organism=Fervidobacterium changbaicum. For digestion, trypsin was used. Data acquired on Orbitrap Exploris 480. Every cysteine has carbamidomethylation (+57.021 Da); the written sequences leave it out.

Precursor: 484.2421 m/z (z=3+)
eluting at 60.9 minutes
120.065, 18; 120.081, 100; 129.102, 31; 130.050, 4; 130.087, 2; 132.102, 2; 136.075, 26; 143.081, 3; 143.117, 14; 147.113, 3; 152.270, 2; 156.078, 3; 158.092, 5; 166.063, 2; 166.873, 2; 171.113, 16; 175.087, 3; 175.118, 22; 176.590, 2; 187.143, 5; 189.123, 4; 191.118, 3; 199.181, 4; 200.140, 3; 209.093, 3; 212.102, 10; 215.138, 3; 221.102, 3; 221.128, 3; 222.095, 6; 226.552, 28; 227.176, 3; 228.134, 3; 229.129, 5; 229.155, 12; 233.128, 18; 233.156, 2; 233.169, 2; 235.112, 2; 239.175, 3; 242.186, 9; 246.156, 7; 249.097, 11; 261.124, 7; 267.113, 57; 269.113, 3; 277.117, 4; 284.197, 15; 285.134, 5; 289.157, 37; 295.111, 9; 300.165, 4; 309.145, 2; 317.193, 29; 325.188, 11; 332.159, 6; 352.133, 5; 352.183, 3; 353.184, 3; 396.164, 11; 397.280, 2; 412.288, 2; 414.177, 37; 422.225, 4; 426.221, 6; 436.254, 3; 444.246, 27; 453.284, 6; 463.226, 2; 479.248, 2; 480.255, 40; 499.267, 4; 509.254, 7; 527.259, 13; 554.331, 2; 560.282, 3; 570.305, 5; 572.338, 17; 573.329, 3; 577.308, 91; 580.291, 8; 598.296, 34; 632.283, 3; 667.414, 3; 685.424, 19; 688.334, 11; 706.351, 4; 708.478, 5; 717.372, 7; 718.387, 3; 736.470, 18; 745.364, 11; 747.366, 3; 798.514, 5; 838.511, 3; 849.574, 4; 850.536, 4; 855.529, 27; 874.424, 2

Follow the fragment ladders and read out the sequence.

Precursor record: m/z 484.2421 | charge 3+ | neutral mass 1449.704 Da.

The y series is read from the C-terminus and starts from water plus a proton (19.018):
y1 175.118: +156.100 = R
y2 246.156: +71.038 = A
y3 317.193: +71.037 = A
y4 480.255: +163.062 = Y
y5 577.308: +97.053 = P
y6 706.351: +129.043 = E
Intact peptide (MH+) less the final y ion: 744.36 = an unresolved gap

Starting from a proton (1.007), the b series reads from the N-terminus:
b ion 414.177: +413.170 = an unresolved gap
b ion 527.259: +113.082 = L/I
b ion 598.296: +71.037 = A
b ion 745.364: +147.068 = F

These steps get as far as <413.170>LAFEPYAAR, leaving the gaps open. Read L as L or I.

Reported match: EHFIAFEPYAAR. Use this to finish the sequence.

Gap 413.170 -> EHF (413.170)
Peptide mass: 1449.704 Da (calculated).

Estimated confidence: very high
Annotated peaks: 175.118 [y1], 246.156 [y2], 317.193 [y3], 480.255 [y4], 577.308 [y5], 289.157 [y5^2+], 706.351 [y6], 414.177 [b3], 527.259 [b4], 598.296 [b5], 745.364 [b6], 158.092 [y1-NH3], 229.129 [y2-NH3], 300.165 [y3-NH3], 463.226 [y4-NH3], 560.282 [y5-NH3], 688.334 [y6-H2O], 249.097 [b2-H2O], 396.164 [b3-H2O], 509.254 [b4-H2O], 580.291 [b5-H2O], 499.267 [a4], 570.305 [a5], 717.372 [a6], 143.081 [internal AA], 233.128 [internal PY-CO], 261.124 [internal PY], 277.117 [internal FE], 285.134 [internal HF], 332.159 [internal PYA], 120.081 [imm F], 136.075 [imm Y]